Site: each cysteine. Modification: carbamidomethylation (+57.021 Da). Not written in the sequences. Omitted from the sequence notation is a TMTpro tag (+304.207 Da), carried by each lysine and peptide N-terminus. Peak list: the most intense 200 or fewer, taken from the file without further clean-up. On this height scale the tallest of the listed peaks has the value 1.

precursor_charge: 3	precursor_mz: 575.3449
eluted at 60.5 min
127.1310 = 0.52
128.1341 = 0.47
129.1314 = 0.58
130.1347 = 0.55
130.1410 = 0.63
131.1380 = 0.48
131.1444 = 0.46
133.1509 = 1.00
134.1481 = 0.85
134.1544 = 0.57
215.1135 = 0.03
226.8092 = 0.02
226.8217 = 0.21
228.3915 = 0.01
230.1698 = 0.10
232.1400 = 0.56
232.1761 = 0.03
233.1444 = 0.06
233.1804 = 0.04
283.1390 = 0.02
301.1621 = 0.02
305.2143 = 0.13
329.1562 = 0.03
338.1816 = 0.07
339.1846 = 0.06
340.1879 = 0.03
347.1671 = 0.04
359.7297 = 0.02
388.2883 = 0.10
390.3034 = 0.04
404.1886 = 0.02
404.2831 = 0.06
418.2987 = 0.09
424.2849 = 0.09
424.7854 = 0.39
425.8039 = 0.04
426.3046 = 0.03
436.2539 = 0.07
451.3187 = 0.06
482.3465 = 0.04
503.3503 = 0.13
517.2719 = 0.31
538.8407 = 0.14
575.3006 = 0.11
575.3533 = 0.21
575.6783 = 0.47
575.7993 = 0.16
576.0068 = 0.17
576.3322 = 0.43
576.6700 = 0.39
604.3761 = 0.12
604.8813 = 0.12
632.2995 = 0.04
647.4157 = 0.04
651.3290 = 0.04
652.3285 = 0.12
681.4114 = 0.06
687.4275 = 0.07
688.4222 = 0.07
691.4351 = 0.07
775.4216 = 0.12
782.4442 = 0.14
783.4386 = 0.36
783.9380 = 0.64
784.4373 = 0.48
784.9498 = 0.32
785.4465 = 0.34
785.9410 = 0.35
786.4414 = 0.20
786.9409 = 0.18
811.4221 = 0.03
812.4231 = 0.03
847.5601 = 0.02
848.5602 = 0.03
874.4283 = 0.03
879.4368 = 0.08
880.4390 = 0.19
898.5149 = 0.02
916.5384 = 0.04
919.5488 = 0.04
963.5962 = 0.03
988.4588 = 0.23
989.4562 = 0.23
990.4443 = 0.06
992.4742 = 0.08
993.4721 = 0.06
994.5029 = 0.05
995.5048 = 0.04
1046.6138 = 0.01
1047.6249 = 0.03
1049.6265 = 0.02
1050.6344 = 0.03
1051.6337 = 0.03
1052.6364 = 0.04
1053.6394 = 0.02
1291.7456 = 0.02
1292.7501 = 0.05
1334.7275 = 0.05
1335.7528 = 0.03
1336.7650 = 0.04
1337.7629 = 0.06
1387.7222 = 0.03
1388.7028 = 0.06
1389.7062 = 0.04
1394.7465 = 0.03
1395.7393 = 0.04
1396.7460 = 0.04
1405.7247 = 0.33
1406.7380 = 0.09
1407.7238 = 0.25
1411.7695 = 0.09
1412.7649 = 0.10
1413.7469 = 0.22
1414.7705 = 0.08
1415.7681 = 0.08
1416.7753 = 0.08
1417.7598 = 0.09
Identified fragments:
- tag reporter, 127.1310
- tag reporter, 128.1341
- tag reporter, 129.1314
- tag reporter, 130.1347
- tag reporter, 130.1410
- tag reporter, 131.1380
- tag reporter, 131.1444
- tag reporter, 133.1509
- tag reporter, 134.1481
- tag reporter, 134.1544
- y2-NH3, 215.1135
- y2, 232.1400
- y2 isotope, 233.1444
- cleaved tag, 305.2143
- y3-H2O, 329.1562
- y3, 347.1671
- a1, 390.3034
- y4, 404.1886
- b1, 418.2987
- b2 2+, 425.8039
- b2 2+ isotope, 426.3046
- b3 2+, 482.3465
- y5, 517.2719
- b5 2+, 604.3761
- b5 2+ isotope, 604.8813
- y6, 632.2995
- y8, 874.4283
Candidate peptides:
#1 IKIEDLGN(deam)GR: confident, 99%
Formula: C63[13C]14H132N16[15N]4O23; Precursor error: +0.2 ppm; Bonds covered: 8 of 9; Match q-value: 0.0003; Neutral mass: 1723.013 Da

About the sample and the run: The protease here was trypsin. Data were collected on Orbitrap Fusion Lumos.